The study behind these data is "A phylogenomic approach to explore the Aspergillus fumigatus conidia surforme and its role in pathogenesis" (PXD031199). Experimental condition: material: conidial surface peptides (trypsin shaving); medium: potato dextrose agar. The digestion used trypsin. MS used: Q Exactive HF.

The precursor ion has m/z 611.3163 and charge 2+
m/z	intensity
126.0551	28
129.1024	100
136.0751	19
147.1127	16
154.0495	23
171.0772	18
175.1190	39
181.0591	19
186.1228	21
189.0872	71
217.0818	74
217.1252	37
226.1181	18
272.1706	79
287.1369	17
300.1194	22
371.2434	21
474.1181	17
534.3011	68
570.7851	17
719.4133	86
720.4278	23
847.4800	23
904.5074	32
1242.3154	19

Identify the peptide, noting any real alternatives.
* SETGQGKYVPR | 0.99

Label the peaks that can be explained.
136.0751	Imm-Y
175.1190	y1
186.1228	internal-GK
189.0872	a2
217.0818	b2
272.1706	y2
287.1369	internal-TGQ
300.1194	b3-H2O
371.2434	y3
534.3011	y4
719.4133	y6
847.4800	y7
904.5074	y8

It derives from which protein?
Cytoskeletal adapter protein sagA (ABL_00339, A0A100I2Z4, Aspergillus niger), residues 75 to 85; it is shared, with other genes numbering 5.

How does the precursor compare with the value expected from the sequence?
Theoretical m/z 611.3148; mass error +2.5 ppm.

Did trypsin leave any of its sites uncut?
Missed sites: 1, after K7.